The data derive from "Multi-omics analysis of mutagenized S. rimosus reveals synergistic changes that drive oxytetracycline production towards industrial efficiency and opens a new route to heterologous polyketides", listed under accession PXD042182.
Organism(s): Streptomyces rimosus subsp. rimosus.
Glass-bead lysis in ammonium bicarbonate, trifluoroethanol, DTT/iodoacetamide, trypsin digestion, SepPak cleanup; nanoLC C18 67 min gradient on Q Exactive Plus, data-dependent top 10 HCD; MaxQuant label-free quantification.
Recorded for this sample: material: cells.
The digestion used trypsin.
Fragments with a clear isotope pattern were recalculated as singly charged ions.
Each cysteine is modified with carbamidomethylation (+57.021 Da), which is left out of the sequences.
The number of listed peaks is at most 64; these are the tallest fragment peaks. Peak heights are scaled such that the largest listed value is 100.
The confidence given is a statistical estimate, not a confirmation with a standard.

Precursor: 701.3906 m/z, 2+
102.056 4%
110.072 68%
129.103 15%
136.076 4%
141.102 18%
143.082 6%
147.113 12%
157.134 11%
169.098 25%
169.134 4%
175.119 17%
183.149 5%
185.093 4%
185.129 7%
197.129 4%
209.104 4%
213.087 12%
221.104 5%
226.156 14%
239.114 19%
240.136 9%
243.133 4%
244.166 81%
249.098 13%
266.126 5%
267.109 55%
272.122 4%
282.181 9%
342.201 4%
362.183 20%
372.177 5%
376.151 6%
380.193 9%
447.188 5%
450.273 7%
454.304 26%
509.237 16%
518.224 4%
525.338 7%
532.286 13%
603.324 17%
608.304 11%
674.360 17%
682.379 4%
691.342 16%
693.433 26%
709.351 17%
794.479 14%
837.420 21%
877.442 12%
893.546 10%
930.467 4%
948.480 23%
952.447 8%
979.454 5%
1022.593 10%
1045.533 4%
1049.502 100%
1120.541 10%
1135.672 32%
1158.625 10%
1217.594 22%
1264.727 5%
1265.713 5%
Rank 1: HELEVTPAAPLPK
Assignment confidence: almost certain
Molecular formula: C64H104N16O19; Matched intensity: 66%; Bond coverage: 11 of 12; Observed mass: 1400.767 Da
Fragment matches: [(102.056, "immonium E"), (110.072, "immonium H"), (129.103, "y1-H2O"), (141.102, "int. PA-CO"), (143.082, "int. AA"), (147.113, "y1"), (169.098, "int. PA"), (226.156, "y2-H2O"), (239.114, "a2"), (240.136, "int. PAA"), (243.133, "int. EL"), (244.166, "y2"), (249.098, "b2-H2O"), (267.109, "b2"), (282.181, "int. APL"), (342.201, "int. LEV"), (362.183, "b3-H2O"), (372.177, "int. ELE"), (380.193, "b3"), (450.273, "int. PAAPL"), (454.304, "y4"), (509.237, "b4"), (525.338, "y5"), (608.304, "b5"), (691.342, "b6-H2O"), (693.433, "y7"), (709.351, "b6"), (794.479, "y8"), (877.442, "b8"), (893.546, "y9"), (930.467, "b9-H2O"), (948.480, "b9"), (1022.593, "y10"), (1045.533, "b10"), (1135.672, "y11"), (1158.625, "b11"), (1264.727, "y12")]